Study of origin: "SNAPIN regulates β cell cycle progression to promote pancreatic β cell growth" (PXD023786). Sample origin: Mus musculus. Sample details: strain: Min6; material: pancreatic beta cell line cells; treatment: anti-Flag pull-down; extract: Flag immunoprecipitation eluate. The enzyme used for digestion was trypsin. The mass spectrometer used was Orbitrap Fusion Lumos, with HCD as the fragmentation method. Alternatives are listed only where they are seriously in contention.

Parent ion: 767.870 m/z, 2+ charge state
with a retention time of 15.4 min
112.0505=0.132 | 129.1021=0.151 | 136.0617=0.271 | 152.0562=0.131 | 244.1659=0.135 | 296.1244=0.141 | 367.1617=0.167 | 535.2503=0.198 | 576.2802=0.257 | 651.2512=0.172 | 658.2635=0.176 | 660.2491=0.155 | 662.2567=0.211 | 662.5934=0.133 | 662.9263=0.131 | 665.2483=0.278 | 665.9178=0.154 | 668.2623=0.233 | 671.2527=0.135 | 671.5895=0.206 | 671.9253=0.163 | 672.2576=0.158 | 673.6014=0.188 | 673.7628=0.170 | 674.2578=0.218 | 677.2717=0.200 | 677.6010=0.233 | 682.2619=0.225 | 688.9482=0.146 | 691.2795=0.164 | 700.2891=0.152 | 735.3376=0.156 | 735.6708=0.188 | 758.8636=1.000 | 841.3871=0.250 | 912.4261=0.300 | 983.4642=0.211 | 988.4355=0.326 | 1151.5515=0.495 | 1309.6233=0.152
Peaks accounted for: 129.1021: y1-18, 296.1244: b3-17, 367.1617: b4-17, 535.2503: b6-17, 576.2802: y13^2, 758.8636: parent-18^2, 841.3871: y9, 912.4261: y10, 983.4642: y11, 1151.5515: y13, 1309.6233: y15
Possible peptides:
  QPSAPAAASASSSTSSK: 0.90
Elemental formula: C61H103N19O27; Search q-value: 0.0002; Organism: Mus musculus